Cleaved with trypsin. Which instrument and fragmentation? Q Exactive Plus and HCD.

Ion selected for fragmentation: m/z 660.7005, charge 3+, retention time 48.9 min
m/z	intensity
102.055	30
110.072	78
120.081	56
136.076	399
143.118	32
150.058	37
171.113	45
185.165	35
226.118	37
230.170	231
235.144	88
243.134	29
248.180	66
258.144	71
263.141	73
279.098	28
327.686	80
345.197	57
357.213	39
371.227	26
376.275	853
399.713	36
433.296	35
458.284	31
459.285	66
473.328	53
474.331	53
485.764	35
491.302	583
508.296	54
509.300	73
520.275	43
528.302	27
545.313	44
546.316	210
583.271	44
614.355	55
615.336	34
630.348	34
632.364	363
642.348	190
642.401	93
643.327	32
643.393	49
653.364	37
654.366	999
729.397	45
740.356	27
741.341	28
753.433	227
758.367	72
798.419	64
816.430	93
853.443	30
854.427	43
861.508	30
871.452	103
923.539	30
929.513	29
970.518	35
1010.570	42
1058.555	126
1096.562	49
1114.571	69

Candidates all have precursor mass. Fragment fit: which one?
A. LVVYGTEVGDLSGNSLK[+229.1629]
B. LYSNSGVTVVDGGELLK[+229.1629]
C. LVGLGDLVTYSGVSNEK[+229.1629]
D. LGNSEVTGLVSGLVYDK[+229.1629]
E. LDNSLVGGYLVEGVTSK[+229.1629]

Option D: LGNSEVTGLVSGLVYDK[+229.1629]. How many b and y ions match? 1 for A, 1 for B, 1 for C, 12 for D and 2 for E.

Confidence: high
Peak labels:
ion	m/z
y3	654.366
y1	376.275
y2	491.302
imm. Y	136.076
tag ion	230.170
y4	753.433
y8-H2O^2+	546.316
b9	871.452
int(VY-CO)	235.144
y3^2+	327.686
int(VY)	263.141
b8	758.367
int(VTG)	258.144
b12	1114.571
b12-H2O	1096.562
b2	171.113
b6-NH3	583.271
b9-NH3	854.427
y7	1010.570
int(GLVS)	357.213
b10	970.518
a2	143.118
imm. E	102.055
y6	923.539
b9-H2O	853.443
int(YD)	279.098
b8-NH3	741.341
b8-H2O	740.356
int(VTGL)	371.227